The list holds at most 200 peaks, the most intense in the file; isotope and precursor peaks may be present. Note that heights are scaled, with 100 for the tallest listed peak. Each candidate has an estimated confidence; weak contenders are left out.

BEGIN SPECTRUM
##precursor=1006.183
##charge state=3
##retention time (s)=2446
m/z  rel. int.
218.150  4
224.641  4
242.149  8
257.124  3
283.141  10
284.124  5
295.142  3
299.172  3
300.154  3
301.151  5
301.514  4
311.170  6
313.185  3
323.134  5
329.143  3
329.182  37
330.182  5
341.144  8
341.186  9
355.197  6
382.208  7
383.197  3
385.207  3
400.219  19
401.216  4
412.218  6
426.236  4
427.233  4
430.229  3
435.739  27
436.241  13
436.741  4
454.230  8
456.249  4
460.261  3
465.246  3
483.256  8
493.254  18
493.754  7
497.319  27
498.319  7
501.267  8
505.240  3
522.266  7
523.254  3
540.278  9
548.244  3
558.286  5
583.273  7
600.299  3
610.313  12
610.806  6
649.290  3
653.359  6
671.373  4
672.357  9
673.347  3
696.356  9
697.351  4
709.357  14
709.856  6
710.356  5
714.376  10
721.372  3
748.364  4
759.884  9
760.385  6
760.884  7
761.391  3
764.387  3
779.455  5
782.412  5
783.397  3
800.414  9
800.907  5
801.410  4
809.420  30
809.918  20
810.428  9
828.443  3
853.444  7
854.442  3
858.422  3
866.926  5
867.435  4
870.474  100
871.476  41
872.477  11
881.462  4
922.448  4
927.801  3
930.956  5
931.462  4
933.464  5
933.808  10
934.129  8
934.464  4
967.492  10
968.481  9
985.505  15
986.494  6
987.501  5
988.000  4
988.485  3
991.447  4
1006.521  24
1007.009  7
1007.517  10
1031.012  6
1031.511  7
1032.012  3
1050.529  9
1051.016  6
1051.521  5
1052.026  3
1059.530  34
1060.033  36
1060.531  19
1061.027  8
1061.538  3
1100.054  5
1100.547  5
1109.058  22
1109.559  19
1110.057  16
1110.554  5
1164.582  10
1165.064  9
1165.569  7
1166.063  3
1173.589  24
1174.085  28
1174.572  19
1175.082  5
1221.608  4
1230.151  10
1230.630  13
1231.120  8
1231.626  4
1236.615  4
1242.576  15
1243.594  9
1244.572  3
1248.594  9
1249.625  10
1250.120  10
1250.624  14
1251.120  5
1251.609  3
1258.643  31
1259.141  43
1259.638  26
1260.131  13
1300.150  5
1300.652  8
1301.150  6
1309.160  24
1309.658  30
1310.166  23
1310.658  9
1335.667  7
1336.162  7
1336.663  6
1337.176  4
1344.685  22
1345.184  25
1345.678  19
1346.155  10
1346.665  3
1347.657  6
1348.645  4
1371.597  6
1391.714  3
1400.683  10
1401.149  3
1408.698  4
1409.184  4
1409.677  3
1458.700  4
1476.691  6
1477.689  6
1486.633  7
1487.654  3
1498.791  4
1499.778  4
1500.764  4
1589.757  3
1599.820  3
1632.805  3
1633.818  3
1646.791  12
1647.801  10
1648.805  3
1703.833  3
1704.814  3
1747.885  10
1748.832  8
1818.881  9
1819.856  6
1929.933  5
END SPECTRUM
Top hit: SLQATGLEVGSIQDVTPTPHN(+0.98)GC(+57.02)RPPKR (0.99)
PTMs: deamidation on N21 and carbamidomethylation on C23; Matched intensity: 70%; Cleavages seen: 19 of 27; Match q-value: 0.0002; Protein match: Small ribosomal subunit protein uS11 (rpsK, A0ABY6ICE3); Taxon: Streptomyces peucetius; Neutral mass: 3015.527 Da; Residues whose order the peaks leave open: S1-L2, S11-I12, P17-T18, P19-H20, G22-R24, P26-R28
Peak annotations: y7 (870.474), y23++ 13C (1259.141), y7 13C (871.476), b3 (329.182), y19++ 13C (1060.033), y19++ (1059.530), y23++ (1258.643), y14++ (809.420), b25++ 13C (1309.658), y21++ 13C (1174.085), y7++ (435.739), y4 (497.319), y23++ 13C2 (1259.638), y25++ 13C (1345.184), b25++ (1309.160), y21++ (1173.589), b25++ 13C2 (1310.166), y25++ (1344.685), y20++ (1109.058), y14++ 13C (809.918), b4 (400.219), y25++ 13C2 (1345.678), y20++ 13C (1109.559), y19++ 13C2 (1060.531), y8++ (493.254), y20++ 13C2 (1110.057), y8 (985.505), y12++ (709.357), y23-H2O++ 13C2 (1250.624), y23++ 13C3 (1260.131), y7++ 13C (436.241), y10++ (610.313), y7 13C2 (872.477), y22++ (1230.151), QAT-H2O internal (283.141), y23-H2O++ (1249.625), y23-H2O++ 13C (1250.120), y12-NH3 (1400.683), y21-H2O++ (1164.582), b8 (800.414), b25++ 13C3 (1310.658), y19-H2O++ (1050.529), b6-H2O (540.278), y21-NH3++ (1165.064), y8-NH3 (968.481), y13++ (759.884), b5-H2O (483.256), b25-H2O++ 13C (1300.652), b5 (501.267), LQ internal (242.149), y19++ 13C3 (1061.027), y25-H2O++ (1335.667), y8++ 13C (493.754), y18++ 13C (1031.511), b4-H2O (382.208), y13++ 13C2 (760.884), y21-NH3++ 13C (1165.569), y4 13C (498.319), y7-NH3 (853.444), y25-H2O++ 13C (1336.162), y12++ 13C (709.856), b25-H2O++ 13C2 (1301.150), y13++ 13C (760.385), y18++ (1031.012), b7-H2O (653.359), b3-H2O (311.170), y19-NH3++ (1051.016), y25-H2O++ 13C2 (1336.663), y12++ 13C2 (710.356), y20-H2O++ (1100.054), y16++ (930.956), b6 (558.286), QAT internal (301.151), y20-H2O++ 13C (1100.547), y19-NH3++ 13C (1051.521), b8-H2O (782.412), y20++ 13C3 (1110.554), y15++ (866.926), y23-H2O++ 13C3 (1251.120), b25-H2O++ (1300.150), b3 13C (330.182), b7 (671.373), y7-NH3++ (427.233), y25-H2O++ 13C3 (1337.176), IQDV internal (456.249), y16-NH3++ (922.448), y22-NH3++ (1221.608), y26++ (1408.698), y16++ 13C (931.462), b15 (1498.791), b9-H2O (881.462), y7++ 13C2 (436.741), y21-NH3++ 13C2 (1166.063), y13++ 13C3 (761.391), y19-NH3++ 13C2 (1052.026), GLE internal (300.154), PTPHN(+0.98) internal (548.244), y15-NH3++ (858.422), b8-NH3 (783.397), y7-NH3 13C (854.442), y18++ 13C2 (1032.012), LQA internal (313.185), b16 (1599.820), b4-NH3 (383.197)

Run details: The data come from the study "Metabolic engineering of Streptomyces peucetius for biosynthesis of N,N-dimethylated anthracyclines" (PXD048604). organism=Streptomyces peucetius subsp. caesius. Protease used: trypsin. Setup: Q Exactive HF, HCD.